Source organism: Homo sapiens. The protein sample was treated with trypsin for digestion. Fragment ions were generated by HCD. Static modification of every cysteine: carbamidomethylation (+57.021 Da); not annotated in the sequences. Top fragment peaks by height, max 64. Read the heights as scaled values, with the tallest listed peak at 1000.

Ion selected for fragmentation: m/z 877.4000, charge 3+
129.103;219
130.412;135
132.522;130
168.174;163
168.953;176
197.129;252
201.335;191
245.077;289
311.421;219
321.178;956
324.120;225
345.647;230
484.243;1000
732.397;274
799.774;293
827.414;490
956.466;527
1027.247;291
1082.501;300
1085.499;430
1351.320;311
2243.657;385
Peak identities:
321.178: y_3 +SSK
484.243: y_4 +Y
827.414: y_7 +ETL
956.466: y_8 +E
1085.499: y_9 +E
129.103: y_1-H2O
245.077: int DE
Sequences that fit:
1. [+42.0106]-SLLSHEFQDETDTEEETLYSSK | 0.60